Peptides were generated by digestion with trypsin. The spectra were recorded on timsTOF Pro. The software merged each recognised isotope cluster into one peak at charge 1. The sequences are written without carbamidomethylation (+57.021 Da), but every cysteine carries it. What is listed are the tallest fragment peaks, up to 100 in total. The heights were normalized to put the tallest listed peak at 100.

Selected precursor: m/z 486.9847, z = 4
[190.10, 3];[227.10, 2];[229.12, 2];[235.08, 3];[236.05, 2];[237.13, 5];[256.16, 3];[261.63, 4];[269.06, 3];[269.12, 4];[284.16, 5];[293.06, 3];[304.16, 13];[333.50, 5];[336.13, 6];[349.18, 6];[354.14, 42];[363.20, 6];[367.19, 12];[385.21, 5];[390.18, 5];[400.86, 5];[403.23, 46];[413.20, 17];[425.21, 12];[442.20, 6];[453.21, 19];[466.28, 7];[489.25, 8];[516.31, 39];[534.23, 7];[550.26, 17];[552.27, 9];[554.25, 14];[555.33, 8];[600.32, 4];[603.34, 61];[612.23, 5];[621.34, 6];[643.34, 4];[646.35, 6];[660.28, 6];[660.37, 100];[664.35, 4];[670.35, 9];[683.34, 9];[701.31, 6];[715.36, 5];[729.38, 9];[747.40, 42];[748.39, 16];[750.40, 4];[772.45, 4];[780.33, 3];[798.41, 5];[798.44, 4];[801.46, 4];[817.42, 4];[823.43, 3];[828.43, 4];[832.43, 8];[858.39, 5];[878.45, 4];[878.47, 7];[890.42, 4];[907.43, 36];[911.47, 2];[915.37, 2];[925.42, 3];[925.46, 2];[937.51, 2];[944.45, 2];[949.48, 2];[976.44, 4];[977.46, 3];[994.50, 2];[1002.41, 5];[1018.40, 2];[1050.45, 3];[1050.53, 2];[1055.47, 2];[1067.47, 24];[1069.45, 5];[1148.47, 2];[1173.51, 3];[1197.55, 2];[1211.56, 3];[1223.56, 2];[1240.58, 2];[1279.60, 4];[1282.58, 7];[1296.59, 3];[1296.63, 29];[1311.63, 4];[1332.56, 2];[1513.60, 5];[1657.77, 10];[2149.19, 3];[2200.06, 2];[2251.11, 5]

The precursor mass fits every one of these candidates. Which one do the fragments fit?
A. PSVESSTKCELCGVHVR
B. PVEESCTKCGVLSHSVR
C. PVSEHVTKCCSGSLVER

PVSEHVTKCCSGSLVER, listed as C. How many b and y ions match? 3 for A, 1 for B and 14 for C.

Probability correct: 99%
Marked peaks: [(229.12, "VE internal"), (284.16, "b(3)"), (304.16, "y(2)"), (354.14, "SEH internal"), (385.21, "a(4)"), (390.18, "TKC internal"), (403.23, "y(3)"), (413.20, "b(4)"), (453.21, "VSEH internal"), (489.25, "VTKC internal"), (516.31, "y(4)"), (534.23, "y(9)^2"), (550.26, "b(5)"), (603.34, "y(5)"), (643.34, "y(6)-NH3"), (660.37, "y(6)"), (729.38, "y(7)-H2O"), (747.40, "y(7)"), (878.47, "b(8)"), (907.43, "y(8)"), (1050.45, "y(9)-NH3"), (1067.47, "y(9)"), (1279.60, "y(11)-NH3"), (1296.59, "y(11)")]